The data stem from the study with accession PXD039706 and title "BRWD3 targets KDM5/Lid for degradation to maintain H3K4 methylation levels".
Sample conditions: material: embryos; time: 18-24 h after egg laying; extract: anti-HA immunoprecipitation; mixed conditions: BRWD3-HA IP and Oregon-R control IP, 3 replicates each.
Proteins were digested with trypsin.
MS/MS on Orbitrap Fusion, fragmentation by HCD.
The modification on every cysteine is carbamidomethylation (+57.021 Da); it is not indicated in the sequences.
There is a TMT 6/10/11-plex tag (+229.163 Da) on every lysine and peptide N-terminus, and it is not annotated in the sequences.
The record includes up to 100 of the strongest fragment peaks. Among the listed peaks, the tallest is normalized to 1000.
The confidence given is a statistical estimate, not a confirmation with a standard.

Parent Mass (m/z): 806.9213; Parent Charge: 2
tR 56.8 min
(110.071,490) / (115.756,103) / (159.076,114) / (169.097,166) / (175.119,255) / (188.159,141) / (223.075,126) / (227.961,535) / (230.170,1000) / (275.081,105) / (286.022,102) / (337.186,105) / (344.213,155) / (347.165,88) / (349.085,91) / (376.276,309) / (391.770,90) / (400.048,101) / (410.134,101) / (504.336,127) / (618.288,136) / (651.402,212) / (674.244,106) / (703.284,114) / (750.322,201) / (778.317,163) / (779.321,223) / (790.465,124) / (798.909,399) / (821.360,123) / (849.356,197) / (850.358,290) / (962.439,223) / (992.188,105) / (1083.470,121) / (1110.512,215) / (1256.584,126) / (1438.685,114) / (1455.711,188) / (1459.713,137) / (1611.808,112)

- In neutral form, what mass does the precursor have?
  The m/z less the proton mass (1.00728), all multiplied by 2, is 1611.828 Da.

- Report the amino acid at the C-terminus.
  Lysine [K].

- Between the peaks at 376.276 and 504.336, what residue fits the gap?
  With a residue mass of 128.059, glutamine (Q) matches the gap of 128.060.

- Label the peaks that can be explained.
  {"y1": 376.276, "y2": 504.336, "y3": 651.402, "b1": 344.213, "b3": 618.288, "b4": 778.317, "b5": 849.356, "b6": 962.439, "a4": 750.322, "a5": 821.360, "tag ion": 230.170}

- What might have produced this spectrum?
  NCNCAIFQK
Reliability: 99%

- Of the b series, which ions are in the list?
  b1, b3, b4, b5 and b6.

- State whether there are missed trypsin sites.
  Count: 0.

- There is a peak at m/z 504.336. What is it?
  m/z 504.336 is labelled y2, which refers to the last 2 residues (QK), charge 1+.

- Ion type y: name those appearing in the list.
  y1, y2 and y3.